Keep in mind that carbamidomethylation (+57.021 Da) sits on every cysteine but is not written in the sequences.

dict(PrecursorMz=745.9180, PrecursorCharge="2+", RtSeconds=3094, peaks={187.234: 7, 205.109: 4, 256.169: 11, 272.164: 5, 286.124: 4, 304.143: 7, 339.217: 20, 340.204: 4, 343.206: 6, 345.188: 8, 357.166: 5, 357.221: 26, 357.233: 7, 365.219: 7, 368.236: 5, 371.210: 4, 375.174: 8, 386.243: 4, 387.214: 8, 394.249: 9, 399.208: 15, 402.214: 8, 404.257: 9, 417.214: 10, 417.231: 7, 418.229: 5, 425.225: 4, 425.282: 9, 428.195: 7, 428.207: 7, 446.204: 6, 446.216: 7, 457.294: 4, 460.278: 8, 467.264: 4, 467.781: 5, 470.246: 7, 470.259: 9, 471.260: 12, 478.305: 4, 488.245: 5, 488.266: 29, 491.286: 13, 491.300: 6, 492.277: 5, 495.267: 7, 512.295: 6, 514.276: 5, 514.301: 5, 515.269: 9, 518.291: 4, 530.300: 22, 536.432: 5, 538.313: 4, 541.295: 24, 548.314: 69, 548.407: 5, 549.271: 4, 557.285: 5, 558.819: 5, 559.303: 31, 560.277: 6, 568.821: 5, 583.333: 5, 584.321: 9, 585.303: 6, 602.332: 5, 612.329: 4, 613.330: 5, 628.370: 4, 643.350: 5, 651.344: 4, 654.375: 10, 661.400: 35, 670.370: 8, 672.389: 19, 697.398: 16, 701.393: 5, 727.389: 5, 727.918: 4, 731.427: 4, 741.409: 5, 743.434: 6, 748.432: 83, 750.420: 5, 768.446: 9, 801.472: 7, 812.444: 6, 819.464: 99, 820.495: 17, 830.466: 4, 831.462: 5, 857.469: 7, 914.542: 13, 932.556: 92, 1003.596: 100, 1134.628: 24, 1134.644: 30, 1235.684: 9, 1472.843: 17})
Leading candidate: AALTMALASIGSSVAK
Assignment confidence: 99%
Modified residues: none
Chemical formula: C64H115N17O21S
Calculated monoisotopic mass: 1489.8174 Da
Bond coverage: 10 of 15
Precursor neutral mass: 1489.821 Da
Order not shown by the fragments: A1-L3, S13-K16
Fragment assignments: [(404.257, "y4+"), (491.286, "y5+"), (548.314, "y6+"), (661.400, "y7+"), (748.432, "y8+"), (819.464, "y9+"), (932.556, "y10+"), (1003.596, "y11+"), (1134.628, "y12+"), (1235.684, "y13+"), (256.169, "b3+"), (357.221, "b4+"), (488.266, "b5+"), (672.389, "b7+"), (743.434, "b8+"), (830.466, "b9+"), (386.243, "y4-H2O+"), (530.300, "y6-H2O+"), (801.472, "y9-H2O+"), (914.542, "y10-H2O+"), (558.819, "y12-H2O++"), (559.303, "y12-NH3++"), (701.393, "y15-H2O++"), (470.246, "b5-H2O+"), (541.295, "b6-H2O+"), (654.375, "b7-H2O+"), (812.444, "b9-H2O+"), (272.164, "internal-LAS"), (387.214, "internal-MALA")]

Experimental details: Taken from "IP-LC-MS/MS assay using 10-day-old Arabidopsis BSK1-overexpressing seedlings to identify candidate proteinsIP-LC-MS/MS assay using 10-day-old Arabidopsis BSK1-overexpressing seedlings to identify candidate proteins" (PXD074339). The sample originates from Arabidopsis thaliana. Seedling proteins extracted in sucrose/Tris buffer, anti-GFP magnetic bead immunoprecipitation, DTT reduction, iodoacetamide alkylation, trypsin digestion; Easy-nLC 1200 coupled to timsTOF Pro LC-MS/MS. Protease used: trypsin. Note that the data were acquired on timsTOF Pro with CID fragmentation.